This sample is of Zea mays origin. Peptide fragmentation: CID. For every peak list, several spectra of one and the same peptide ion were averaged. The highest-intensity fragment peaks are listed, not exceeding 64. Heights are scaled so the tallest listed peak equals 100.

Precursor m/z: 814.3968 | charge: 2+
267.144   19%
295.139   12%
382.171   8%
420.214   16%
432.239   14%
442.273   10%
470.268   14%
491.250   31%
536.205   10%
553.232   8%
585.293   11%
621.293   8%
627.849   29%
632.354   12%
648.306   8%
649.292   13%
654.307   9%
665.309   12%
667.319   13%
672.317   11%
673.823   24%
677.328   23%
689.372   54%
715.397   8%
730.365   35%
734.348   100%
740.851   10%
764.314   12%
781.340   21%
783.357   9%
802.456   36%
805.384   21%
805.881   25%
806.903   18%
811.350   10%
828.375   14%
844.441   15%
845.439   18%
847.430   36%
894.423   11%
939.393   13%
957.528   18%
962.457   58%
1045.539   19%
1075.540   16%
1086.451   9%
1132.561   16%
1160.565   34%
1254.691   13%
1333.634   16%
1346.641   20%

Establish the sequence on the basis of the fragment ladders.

Since the precursor at m/z 814.3968 has charge 2+, its neutral mass is 1626.779 Da.

y ions: C-terminus first, starting mass water plus a proton (19.018):
y? 420.214: +401.196 = a gap, left open
y? 491.250: +71.036 = A
y? 677.328: +186.078 = W
y? 734.348: +57.020 = G
y? 847.430: +113.082 = L/I
y? 962.457: +115.027 = D
y? 1075.540: +113.083 = L/I
y? 1132.561: +57.021 = G
y? 1333.634: +201.073 = tentatively N + S, order unknown
Remainder from the last y ion to MH+: 294.15 = tentatively F + F

b series, N-terminal end first, starting from the mass of a proton (1.007):
b2 295.139: +294.132 = tentatively F + F
b3 382.171: +87.032 = S
b5 553.232: +171.061 = tentatively G + N, order unknown
b7 781.340: +228.108 = tentatively D + L/I, or E + V, or M + P, order unknown
b8 894.423: +113.083 = L/I

Across the two ladders, b 382.171 to the complement of y 1132.561: 114.06 = N

So far the sequence reads {294.132}SNGLDLGWA{401.196}, with masses in place of the unread parts. Leu and Ile weigh the same, so both are written L.

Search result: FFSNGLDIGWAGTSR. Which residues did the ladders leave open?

The gap of 294.132 is FF, calculated 294.137.
The gap of 401.196 is GTSR, calculated 401.202.
Whole peptide: calculated 1626.779 Da, measured 1626.779.

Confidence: 0.99
Peak assignments: {"267.144": "a2", "295.139": "b2", "382.171": "b3", "420.214": "y4", "491.250": "y5", "536.205": "b5-17", "553.232": "b5", "648.306": "b6-18", "649.292": "b6-17", "667.319": "y13^2+", "677.328": "y6", "734.348": "y7", "740.851": "y14^2+", "764.314": "b7-17", "781.340": "b7", "805.384": "p-18^2+", "805.881": "p-18^2+ 13C", "847.430": "y8", "894.423": "b8", "962.457": "y9", "1075.540": "y10", "1132.561": "y11", "1333.634": "y13"}